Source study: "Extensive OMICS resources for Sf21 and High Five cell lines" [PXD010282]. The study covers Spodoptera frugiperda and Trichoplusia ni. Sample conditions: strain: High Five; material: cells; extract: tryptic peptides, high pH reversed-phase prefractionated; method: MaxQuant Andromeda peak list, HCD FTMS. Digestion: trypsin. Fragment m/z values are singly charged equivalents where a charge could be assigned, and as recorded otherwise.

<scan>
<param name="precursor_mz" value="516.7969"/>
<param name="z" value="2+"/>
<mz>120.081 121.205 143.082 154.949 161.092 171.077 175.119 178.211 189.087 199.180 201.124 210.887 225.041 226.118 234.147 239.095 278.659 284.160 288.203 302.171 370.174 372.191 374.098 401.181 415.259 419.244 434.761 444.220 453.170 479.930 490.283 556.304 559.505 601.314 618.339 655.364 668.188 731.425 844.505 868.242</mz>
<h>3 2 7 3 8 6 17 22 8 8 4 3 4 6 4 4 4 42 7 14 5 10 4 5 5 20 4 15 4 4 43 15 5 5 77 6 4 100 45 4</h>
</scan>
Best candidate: STLLQAMLR
How sure: 99%
Mods: none
Calculated mass: 1031.5798 Da
Mass error: -0.5 ppm
Explained intensity: 72%
Precursor neutral mass: 1031.579 Da
Order not fixed by the main ion series: S1-T2
Ions assigned: a2 = 161.092, b2-18 = 171.077, y1 = 175.119, b2 = 189.087, b3-18 = 284.160, y2 = 288.203, b3 = 302.171, b4 = 415.259, y3 = 419.244, y4 = 490.283, y5-17 = 601.314, y5 = 618.339, y6 = 731.425, y7 = 844.505